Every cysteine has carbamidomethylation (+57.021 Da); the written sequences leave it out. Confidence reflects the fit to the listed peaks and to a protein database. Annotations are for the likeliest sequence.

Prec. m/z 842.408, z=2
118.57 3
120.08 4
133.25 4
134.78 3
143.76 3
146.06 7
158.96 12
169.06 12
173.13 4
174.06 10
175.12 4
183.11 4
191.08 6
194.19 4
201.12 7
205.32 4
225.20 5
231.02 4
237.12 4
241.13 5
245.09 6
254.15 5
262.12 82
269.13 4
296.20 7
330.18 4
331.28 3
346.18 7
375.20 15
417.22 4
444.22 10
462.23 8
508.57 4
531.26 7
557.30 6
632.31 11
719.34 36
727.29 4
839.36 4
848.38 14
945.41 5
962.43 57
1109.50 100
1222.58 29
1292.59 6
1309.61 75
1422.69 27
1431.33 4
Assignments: y10 = 1109.50; b2 = 262.12; y12 = 1309.61; y9 = 962.43; y7 = 719.34; y11 = 1222.58; y13 = 1422.69; b3 = 375.20; y8 = 848.38; y6 = 632.31; b4-H2O = 444.22; b4 = 462.23; internal-IS = 201.12; y5 = 531.26; y3 = 346.18; y12-NH3 = 1292.59; b5-H2O = 557.30; y9-NH3 = 945.41; y4 = 417.22; internal-IS-CO = 173.13; Imm-F = 120.08; y1 = 175.12; internal-IS-H2O = 183.11
Top candidate: AW[+3.9949]ISLFNESTNAGNR, 0.85; or something else, 0.15
Modified residues: oxidation to kynurenine on W2
Chemical formula: C72H110N22O25
Matched intensity: 80%
Cleavages seen: 12 of 14
From protein: Ammonia monooxygenase subunit B (amoB, A0A2I7UGI0)
Location: 100-114
Observed mass: 1682.801 Da

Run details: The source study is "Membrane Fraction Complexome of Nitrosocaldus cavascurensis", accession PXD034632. The sample material stems from Candidatus Nitrosocaldus cavascurensis. The sample: material: cell membrane fraction; medium: freshwater medium with 1 mM ammonium chloride and 1 mM pyruvate; setting: bioreactor batch culture at 68 °C, pH 7.0; extract: n-dodecyl-beta-D-maltoside solubilized membrane proteins, blue-native PAGE gel bands. Enzyme: trypsin. What were the spectra measured on? Q Exactive HF. Fragment m/z values are singly charged equivalents where a charge could be assigned, and as recorded otherwise.